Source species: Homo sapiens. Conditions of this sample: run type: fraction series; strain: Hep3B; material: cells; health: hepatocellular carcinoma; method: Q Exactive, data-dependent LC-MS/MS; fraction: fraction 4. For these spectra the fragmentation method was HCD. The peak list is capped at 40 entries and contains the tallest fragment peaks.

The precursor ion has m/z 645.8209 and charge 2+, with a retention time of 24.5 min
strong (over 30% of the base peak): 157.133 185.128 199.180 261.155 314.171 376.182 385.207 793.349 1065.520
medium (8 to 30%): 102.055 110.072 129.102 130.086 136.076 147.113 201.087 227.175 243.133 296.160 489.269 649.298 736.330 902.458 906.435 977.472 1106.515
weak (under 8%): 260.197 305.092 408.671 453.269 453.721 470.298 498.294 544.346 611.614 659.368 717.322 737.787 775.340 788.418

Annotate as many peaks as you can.
102.06: E immonium
129.10: y1-18
130.09: y1-17
147.11: y1
157.13: a2
185.13: b2
201.09: internal-EA
243.13: internal-LE
261.16: y2
296.16: b3-18
305.09: internal-GSC[+57.0215]
314.17: b3
376.18: y3
385.21: b4
453.72: y8^2
470.30: a5
489.27: y4
498.29: b5
649.30: y5
736.33: y6
775.34: y7-18
793.35: y7
906.44: y8
977.47: y9
1106.52: y10

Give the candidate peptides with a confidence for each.
ALEALGSC[+57.0215]LN[+0.9840]NK
Estimated probability: 0.95
Could also be: ALEALGSC[+57.0215]LNN[+0.9840]K (prob. 0.05)
Too few site-determining ions to place the modification firmly.

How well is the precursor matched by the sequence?
Calculated m/z: 645.8216; error: -1.0 ppm.

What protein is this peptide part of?
Serine hydroxymethyltransferase, mitochondrial (SHMT2, P34897), residues 84 to 95.

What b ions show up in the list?
b2, b3, b4 and b5.